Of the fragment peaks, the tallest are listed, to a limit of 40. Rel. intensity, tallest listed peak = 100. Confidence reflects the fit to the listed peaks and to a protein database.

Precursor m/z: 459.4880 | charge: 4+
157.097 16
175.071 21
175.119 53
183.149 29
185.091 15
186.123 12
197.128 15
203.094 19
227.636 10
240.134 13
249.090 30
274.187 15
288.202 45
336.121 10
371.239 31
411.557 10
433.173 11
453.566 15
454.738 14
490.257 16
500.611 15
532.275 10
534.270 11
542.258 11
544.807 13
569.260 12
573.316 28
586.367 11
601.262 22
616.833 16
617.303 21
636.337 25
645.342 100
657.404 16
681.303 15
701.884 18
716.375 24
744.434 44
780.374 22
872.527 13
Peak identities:
y1 175.119
b2-CH4SO 185.091
y3++ 186.123
internal PV 197.128
b2 249.090
y2 274.187
b3 336.121
y3 371.239
y12+++ 411.557
b4 433.173
y15+++ 500.611
y10++ 544.807
y11++ 573.316
y5 586.367
y12++ 616.833
y13-H2O++ 636.337
y13++ 645.342
y6 657.404
y14++ 701.884
y7 744.434
y8 872.527
What it could be:
- M(ox)TSPIGSGSEKSAKSPVR, 99%
Formula: C75H131N23O28S
Monoisotopic mass: 1833.9255 Da
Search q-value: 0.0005
Protein match: Neurofilament protein (NF220, Q25388)
Precursor neutral mass: 1833.923 Da

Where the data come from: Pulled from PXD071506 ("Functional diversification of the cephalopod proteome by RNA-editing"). The study's record names Homo sapiens and Doryteuthis pealeii. Multi-protease digestion for abundance proteomics, phosphopeptide enrichment, and solvent-shift protein stability assays; LC-MS/MS on an Orbitrap Exploris 480. enzyme=trypsin. Spectra were acquired by HCD fragmentation; the instrument was Orbitrap Exploris 480.